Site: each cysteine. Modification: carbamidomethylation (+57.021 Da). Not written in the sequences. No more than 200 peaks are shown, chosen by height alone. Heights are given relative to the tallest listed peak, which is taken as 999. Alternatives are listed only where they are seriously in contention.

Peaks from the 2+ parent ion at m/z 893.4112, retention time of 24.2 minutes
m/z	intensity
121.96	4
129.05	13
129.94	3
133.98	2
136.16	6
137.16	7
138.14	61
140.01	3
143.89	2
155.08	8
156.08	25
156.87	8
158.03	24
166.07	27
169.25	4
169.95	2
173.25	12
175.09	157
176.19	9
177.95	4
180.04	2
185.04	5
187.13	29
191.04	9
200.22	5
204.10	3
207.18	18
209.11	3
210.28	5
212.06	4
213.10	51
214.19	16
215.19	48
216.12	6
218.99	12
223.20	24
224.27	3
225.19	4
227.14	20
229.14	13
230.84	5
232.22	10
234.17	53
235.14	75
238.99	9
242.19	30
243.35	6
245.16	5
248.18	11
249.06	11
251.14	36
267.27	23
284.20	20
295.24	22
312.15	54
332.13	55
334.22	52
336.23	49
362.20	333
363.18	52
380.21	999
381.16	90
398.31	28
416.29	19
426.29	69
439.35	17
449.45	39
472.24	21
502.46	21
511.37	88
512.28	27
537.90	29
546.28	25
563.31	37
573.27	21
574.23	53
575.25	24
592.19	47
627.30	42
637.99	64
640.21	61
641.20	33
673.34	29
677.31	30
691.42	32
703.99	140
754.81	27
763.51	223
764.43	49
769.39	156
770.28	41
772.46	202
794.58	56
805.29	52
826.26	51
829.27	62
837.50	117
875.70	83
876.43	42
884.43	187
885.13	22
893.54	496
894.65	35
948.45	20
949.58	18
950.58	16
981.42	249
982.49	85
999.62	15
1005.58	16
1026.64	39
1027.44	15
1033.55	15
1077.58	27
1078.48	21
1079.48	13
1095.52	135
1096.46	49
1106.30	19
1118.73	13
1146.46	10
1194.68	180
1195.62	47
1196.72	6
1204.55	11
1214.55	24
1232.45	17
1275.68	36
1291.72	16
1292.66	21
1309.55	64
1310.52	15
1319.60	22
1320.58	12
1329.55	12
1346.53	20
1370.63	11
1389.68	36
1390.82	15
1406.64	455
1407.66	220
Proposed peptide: ELHPDVNPDEEAQHR
Confidence: 99%
Modified residues: none
Monoisotopic mass: 1784.8078 Da
Explained intensity: 60%
Bonds covered: 12 of 14
Protein: Chaperone protein DnaJ (dnaJ2, I7GCC0)
Species: Mycolicibacterium smegmatis
Residues the ladder does not order: E1-L2, P8-D9
Ions assigned: {"175.09": "y1 +R", "312.15": "y2 +H", "511.37": "y4 +AQ", "640.21": "y5 +E", "769.39": "y6 +E", "981.42": "y8 +PD", "1095.52": "y9 +N", "1194.68": "y10 +V", "1309.55": "y11 +D", "1406.64": "y12 +P", "703.99": "y12 2+", "772.46": "y13 2+ +H", "380.21": "b3 +ELH", "592.19": "b5 +PD", "691.42": "b6 +V", "805.29": "b7 +N", "1275.68": "b11", "1346.53": "b12 +A", "158.03": "y1-NH3", "295.24": "y2-NH3", "1077.58": "y9-H2O", "1292.66": "y11-NH3", "1389.68": "y12-NH3", "763.51": "y13-H2O 2+", "362.20": "b3-H2O", "574.23": "b5-H2O", "673.34": "b6-H2O", "215.19": "a2", "381.16": "b3 isotope", "512.28": "y4 isotope", "641.20": "y5 isotope", "770.28": "y6 isotope", "982.49": "y8 isotope", "1096.46": "y9 isotope", "1195.62": "y10 isotope", "1310.52": "y11 isotope", "1390.82": "y12-NH3 isotope", "1407.66": "y12 isotope"}

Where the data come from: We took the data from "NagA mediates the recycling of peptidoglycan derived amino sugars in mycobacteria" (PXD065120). This sample is of Mycolicibacterium smegmatis origin. Recorded for this sample: material: whole cells; medium: Middlebrook 7H9; time: mid-exponential phase (OD600 0.8); genotype: nagA deletion mutant. The digestion used trypsin. Measurements were performed with Orbitrap Fusion as the instrument. Fragment m/z values are accurate only to about 0.5.